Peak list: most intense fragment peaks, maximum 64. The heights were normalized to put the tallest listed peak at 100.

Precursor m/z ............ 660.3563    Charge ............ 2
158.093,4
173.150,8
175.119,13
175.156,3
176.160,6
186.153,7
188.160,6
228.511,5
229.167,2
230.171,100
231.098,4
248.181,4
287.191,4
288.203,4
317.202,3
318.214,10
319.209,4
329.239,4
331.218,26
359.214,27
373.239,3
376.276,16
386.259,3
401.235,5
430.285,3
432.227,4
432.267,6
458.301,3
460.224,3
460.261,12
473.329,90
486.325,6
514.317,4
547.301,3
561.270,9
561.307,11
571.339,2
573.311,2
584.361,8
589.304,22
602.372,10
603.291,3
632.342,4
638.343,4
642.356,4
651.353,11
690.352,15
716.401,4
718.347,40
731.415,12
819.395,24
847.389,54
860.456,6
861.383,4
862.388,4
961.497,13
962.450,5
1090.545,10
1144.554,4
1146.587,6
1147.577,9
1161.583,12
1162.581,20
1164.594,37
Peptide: (+229.16)-ETEEEPK(+229.16)
Assignment confidence: confident, 99%
Modified residues: a TMT 6/10/11-plex tag on the N-terminus and a TMT 6/10/11-plex tag on K7
Calculated mass: 1318.7022 Da
Precursor error: -3.1 ppm
Explained intensity: 66%
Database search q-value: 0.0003
Protein: H/ACA ribonucleoprotein complex subunit CBF5 (CBF5, P33322)
Protein positions: 404-410
Residues the ladder does not order: none
Peak assignments: 230.171 [cleaved tag], 473.329 [y2], 847.389 [b5], 718.347 [b4], 359.214 [b1], 331.218 [a1], 819.395 [a5], 589.304 [b3], 376.276 [y1], 690.352 [a4], 961.497 [y6], 460.261 [b2], 731.415 [y4], 651.353 [prec-H2O++], 561.307 [a3], 602.372 [y3], 584.361 [y3-H2O], 860.456 [y5], 432.267 [a2], 231.098 [TE internal]

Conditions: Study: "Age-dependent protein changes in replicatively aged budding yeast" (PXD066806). Sample origin: Saccharomyces cerevisiae. Experimental condition: strain: BY4743 (diploid); material: isolated nuclei. enzyme=trypsin. The spectra were recorded on Q Exactive.